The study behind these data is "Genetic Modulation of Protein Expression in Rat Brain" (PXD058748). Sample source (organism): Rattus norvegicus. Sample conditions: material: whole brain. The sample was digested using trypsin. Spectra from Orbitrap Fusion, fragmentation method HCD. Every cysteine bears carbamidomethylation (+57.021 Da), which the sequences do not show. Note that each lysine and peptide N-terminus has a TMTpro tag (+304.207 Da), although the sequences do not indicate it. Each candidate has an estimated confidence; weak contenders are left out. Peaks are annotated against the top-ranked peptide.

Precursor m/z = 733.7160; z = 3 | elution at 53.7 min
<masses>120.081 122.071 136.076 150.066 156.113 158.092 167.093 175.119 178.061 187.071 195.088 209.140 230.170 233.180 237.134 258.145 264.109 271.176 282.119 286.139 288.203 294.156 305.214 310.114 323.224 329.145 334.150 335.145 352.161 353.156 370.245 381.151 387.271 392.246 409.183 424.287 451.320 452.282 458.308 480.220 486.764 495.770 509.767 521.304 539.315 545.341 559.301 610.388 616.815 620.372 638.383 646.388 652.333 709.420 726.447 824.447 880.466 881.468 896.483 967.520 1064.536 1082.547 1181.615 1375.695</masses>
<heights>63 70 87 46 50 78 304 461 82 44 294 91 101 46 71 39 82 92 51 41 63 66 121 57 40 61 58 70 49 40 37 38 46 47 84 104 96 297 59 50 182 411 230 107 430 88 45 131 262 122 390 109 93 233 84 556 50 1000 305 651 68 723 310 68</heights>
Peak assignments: [(120.081, "immonium F"), (136.076, "immonium Y"), (158.092, "y1-NH3"), (167.093, "GH-CO internal"), (175.119, "y1"), (187.071, "AD internal"), (195.088, "GH internal"), (209.140, "HV-CO internal"), (237.134, "HV internal"), (258.145, "SVA internal"), (271.176, "y2-NH3"), (286.139, "VAD internal"), (288.203, "y2"), (294.156, "GHV internal"), (305.214, "cleaved tag"), (310.114, "DGH internal"), (352.161, "HVD internal"), (370.245, "y3-NH3"), (381.151, "ADGH internal"), (387.271, "y3"), (409.183, "DGHV internal"), (424.287, "a1"), (452.282, "b1"), (458.308, "y4"), (509.767, "b7²⁺"), (521.304, "b2-H2O"), (539.315, "b2"), (545.341, "y5"), (559.301, "b8²⁺"), (610.388, "a3"), (616.815, "b9²⁺"), (620.372, "b3-H2O"), (638.383, "b3"), (646.388, "y6"), (652.333, "b10²⁺"), (709.420, "b4"), (824.447, "b5"), (881.468, "b6"), (896.483, "y8"), (967.520, "y9"), (1064.536, "y10-H2O"), (1082.547, "y10"), (1181.615, "y11"), (1375.695, "y13")]
Call: FSVADGHVDAYSTSAVLR
Probability: 99%
Elemental formula: C91[13C]7H152N24[15N]2O31; Precursor error: -1.4 ppm; Bond coverage: 16 of 17; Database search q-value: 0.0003; Neutral mass: 2198.126 Da